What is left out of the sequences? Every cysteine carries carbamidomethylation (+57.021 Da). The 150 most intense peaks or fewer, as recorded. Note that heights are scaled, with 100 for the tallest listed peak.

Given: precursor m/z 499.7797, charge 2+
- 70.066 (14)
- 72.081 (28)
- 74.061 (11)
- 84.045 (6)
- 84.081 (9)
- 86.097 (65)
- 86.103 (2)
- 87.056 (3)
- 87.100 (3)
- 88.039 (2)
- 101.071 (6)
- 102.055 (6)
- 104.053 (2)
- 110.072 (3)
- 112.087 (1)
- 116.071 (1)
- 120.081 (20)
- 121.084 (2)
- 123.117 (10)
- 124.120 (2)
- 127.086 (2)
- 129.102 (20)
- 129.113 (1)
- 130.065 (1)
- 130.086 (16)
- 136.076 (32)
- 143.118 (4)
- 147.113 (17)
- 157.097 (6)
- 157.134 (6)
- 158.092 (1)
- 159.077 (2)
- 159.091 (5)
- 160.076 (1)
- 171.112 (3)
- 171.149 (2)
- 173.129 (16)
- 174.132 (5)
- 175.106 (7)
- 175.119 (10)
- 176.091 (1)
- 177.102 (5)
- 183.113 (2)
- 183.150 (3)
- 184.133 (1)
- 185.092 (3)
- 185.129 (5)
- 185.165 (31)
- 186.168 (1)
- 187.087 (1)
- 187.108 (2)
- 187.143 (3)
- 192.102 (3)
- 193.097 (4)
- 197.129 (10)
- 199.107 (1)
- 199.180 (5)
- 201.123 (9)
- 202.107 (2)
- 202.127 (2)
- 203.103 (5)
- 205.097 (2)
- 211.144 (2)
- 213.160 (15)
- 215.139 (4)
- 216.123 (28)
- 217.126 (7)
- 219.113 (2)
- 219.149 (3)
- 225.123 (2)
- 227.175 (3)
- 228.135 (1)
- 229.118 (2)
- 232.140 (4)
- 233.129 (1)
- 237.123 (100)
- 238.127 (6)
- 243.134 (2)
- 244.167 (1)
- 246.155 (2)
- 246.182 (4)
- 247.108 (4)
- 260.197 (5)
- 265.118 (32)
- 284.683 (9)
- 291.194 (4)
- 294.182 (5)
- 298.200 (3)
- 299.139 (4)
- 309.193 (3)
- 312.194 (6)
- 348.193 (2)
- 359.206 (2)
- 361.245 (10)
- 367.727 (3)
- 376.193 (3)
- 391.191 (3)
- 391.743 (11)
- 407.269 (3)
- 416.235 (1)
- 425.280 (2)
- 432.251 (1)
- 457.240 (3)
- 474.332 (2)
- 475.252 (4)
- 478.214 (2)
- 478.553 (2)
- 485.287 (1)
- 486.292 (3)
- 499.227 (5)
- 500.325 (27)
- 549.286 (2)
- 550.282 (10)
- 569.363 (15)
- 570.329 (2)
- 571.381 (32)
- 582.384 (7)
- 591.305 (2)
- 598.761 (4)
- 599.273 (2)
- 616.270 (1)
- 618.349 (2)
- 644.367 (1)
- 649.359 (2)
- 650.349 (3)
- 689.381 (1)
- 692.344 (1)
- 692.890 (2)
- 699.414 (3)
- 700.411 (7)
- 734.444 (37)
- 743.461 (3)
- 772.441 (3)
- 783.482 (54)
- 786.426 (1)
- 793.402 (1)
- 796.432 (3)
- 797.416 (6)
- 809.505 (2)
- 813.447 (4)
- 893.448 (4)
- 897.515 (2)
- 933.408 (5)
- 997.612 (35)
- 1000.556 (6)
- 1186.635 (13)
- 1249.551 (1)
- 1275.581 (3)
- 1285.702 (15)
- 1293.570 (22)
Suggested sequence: TYYPITIK 99%
Modified residues: none
Formula: C49H75N9O13
Monoisotopic mass: 997.5484 Da
Mass error: -3.6 ppm
Explained intensity: 39%
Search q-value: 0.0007
Observed mass: 997.545 Da
Stretches of unproven order: none
Labelled peaks: 70.066 = imm. P, 74.061 = a1, 84.081 = imm. K-17, 86.097 = imm. L/I, 87.100 = imm. L/I isotope, 129.102 = y1-18, 130.086 = y1-17, 136.076 = imm. Y, 147.113 = y1, 237.123 = a2, 238.127 = a2 isotope, 247.108 = b2-18, 260.197 = y2, 265.118 = b2, 294.182 = int PIT-18, 312.194 = int PIT, 361.245 = y3, 367.727 = y6(2+), 474.332 = y4, 475.252 = int YPIT, 571.381 = y5, 734.444 = y6, 897.515 = y7

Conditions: Sample: Arabidopsis thaliana. Conditions of this sample: strain: Col-0; material: root; treatment: biotin 150 µM, 1 h; extract: streptavidin pull-down of biotinylated proteins. The digestion used trypsin. These spectra were measured on Q Exactive HF. Peaks come from MaxQuant's processed lists, in which most multiply charged fragments are given as 1+.